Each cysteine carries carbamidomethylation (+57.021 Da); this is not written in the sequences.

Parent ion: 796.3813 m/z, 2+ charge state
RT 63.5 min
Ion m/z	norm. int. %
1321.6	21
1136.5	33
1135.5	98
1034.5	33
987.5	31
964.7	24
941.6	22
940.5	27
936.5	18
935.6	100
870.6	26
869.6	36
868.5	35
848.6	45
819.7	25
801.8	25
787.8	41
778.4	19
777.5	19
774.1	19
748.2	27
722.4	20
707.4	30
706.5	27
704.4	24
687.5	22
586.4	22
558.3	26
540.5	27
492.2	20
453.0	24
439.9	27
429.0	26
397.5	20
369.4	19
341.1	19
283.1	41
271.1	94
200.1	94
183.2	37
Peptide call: AQAWTVSAADVAMDR
Estimated confidence: secure
Mods: none | Elemental formula: C67H106N20O23S | Monoisotopic mass: 1590.7460 Da | Mass error: +1.3 ppm | Intensity explained: 55% | Bond coverage: 9 of 14 | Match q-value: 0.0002
Fragment assignments:
b2-NH3: 183.2
b2: 200.1
b3: 271.1
y4: 492.2
b5: 558.3
y6: 706.5
y7: 777.5
precursor-H2O++: 787.8
y8: 848.6
b9-H2O: 868.5
y9: 935.6
y9 iso1: 936.5
y10: 1034.5
y11: 1135.5
y11 iso1: 1136.5
y12: 1321.6

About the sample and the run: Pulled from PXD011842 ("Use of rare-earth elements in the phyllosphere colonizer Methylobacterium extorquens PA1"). In terms of species, the sample is from Methylorubrum extorquens PA1. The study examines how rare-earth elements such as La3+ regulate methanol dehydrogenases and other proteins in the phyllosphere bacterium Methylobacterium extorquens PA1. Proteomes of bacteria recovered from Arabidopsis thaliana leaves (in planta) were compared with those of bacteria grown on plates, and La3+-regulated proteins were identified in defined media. The sample: strain: PA1; material: bacterial cells. Digested with trypsin. Recorded with HCD fragmentation (instrument: Orbitrap Fusion). Fragment tolerance: 0.5 m/z.